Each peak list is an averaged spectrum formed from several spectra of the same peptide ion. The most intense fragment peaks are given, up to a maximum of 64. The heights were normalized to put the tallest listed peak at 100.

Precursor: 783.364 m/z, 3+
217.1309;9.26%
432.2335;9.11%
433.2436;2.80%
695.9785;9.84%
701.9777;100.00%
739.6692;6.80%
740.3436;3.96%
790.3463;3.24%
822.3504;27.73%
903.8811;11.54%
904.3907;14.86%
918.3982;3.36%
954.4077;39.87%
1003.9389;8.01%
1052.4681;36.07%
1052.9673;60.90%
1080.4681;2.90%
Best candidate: MLPVTYPQSHNYQQDDFHK
Assignment confidence: 0.90
Other possibilities: none
Calculated mass: 2347.0692 Da
Intensity explained: 91%
Fragment ions:
217.1309;9.26% (a2)
432.2335;9.11% (unassigned)
433.2436;2.80% (unassigned)
695.9785;9.84% (unassigned)
701.9777;100.00% (y17+++)
739.6692;6.80% (y18+++)
740.3436;3.96% (unassigned)
790.3463;3.24% (unassigned)
822.3504;27.73% (y13++)
903.8811;11.54% (y14++)
904.3907;14.86% (y14++ isotope)
918.3982;3.36% (unassigned)
954.4077;39.87% (y15++)
1003.9389;8.01% (y16++)
1052.4681;36.07% (y17++)
1052.9673;60.90% (y17++ isotope)
1080.4681;2.90% (y8)

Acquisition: The sample was prepared from Zea mays. The fragments were produced by CID.